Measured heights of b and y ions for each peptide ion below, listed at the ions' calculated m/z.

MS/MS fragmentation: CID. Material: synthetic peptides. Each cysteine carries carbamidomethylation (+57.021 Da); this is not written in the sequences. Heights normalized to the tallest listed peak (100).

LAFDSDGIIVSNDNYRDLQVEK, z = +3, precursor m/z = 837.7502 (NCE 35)
332.197	1	b3+
447.224	3	b4+
616.366	2	y5+
640.318	1	y10++
649.283	3	b6+
697.339	7	y11++
706.304	2	b7+
740.855	27	y12++
790.389	17	y13++
819.388	8	b8+
846.931	42	y14++
903.473	8	y15++
932.472	32	b9+
989.497	19	y17++
1031.541	4	b10+
1033.013	39	y18++
1090.527	41	y19++
1118.573	2	b11+
1164.601	100	y9+
1199.580	13	y21++

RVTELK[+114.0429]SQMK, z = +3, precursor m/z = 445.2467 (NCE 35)
147.113	6	y1+
243.637	13	b4++
256.177	4	b2+
278.153	11	y2+
357.224	7	b3+
368.195	40	y5++
406.212	7	y3+
421.248	41	b6++
424.737	41	y6++
464.764	2	b7++
486.267	54	b4+
489.258	1	y7++
493.244	100	y4+
528.793	7	b8++
539.782	3	y8++
589.316	5	y9++
594.314	13	b9++
599.351	53	b5+
735.382	15	y5+
841.489	1	b6+
848.466	1	y6+

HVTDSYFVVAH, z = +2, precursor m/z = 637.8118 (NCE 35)
227.114	8	y2+
237.135	31	b2+
286.663	1	y5++
326.182	8	y3+
338.182	5	b3+
352.156	1	b6++
425.251	6	y4+
425.690	2	b7++
453.209	8	b4+
469.224	2	y8++
475.224	10	b8++
519.748	40	y9++
524.759	7	b9++
540.241	6	b5+
560.277	6	b10++
569.282	2	y10++
572.319	13	y5+
703.305	4	b6+
735.382	4	y6+
822.414	9	y7+
850.373	6	b7+
937.441	8	y8+
949.441	12	b8+
1038.489	100	y9+
1048.510	19	b9+
1119.547	36	b10+
1137.557	13	y10+

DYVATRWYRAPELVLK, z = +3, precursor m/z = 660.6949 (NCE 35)
260.197	5	y2+
279.098	2	b2+
472.349	4	y4+
606.301	4	b9++
637.866	2	y10++
641.820	2	b10++
698.445	2	y6+
754.868	29	b12++
769.482	2	y7+
801.959	4	y13++
811.410	39	b13++
851.494	5	y14++
860.944	100	b14++
917.486	74	b15++

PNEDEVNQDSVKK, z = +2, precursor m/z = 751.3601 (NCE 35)
212.103	4	b2+
275.208	11	y2+
341.146	26	b3+
374.276	4	y3+
456.173	55	b4+
461.308	66	y4+
523.777	9	y9++
576.335	32	y5+
581.291	13	y10++
585.215	34	b5+
645.812	21	y11++
678.307	9	b12++
684.284	47	b6+
702.834	72	y12++
704.394	28	y6+
798.326	9	b7+
818.437	100	y7+
917.505	70	y8+
926.385	13	b8+
1041.412	68	b9+
1046.548	79	y9+
1128.444	6	b10+
1161.575	47	y10+
1227.512	28	b11+
1290.617	34	y11+
1355.607	26	b12+
1404.660	6	y12+

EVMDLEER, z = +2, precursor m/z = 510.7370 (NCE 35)
175.119	16	y1+
229.118	15	b2+
304.162	47	y2+
331.161	3	y5++
360.159	7	b3+
396.681	78	y6++
433.204	100	y3+
446.216	5	y7++
475.186	18	b4+
546.288	56	y4+
588.270	4	b5+
661.315	64	y5+
717.312	18	b6+
792.356	44	y6+
846.355	11	b7+
891.424	4	y7+